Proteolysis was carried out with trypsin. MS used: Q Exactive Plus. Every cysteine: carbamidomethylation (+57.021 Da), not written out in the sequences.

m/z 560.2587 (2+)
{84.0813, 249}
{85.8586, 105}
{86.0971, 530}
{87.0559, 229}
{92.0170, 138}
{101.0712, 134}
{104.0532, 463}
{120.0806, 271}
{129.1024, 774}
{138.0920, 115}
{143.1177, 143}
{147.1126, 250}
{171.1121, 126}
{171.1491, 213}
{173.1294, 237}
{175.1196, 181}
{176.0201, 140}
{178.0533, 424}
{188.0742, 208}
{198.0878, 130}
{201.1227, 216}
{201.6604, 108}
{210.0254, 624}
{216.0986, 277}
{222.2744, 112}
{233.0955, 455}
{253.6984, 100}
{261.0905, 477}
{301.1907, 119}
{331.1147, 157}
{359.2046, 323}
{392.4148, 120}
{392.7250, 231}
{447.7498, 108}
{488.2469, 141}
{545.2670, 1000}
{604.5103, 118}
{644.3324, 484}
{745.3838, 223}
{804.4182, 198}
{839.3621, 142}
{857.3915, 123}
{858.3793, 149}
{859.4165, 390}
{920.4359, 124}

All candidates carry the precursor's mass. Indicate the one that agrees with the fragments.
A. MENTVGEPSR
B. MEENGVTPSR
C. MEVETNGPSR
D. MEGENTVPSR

Option A. The counts of b and y ions that match are 9 for A, 5 for B, 5 for C and 5 for D.

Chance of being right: 99%
Labelled peaks: 545.2670: y5, 644.3324: y6, 261.0905: b2, 104.0532: M immonium, 233.0955: a2, 859.4165: y8, 359.2046: y3, 87.0559: N immonium, 745.3838: y7, 175.1196: y1, 858.3793: b8, 488.2469: y4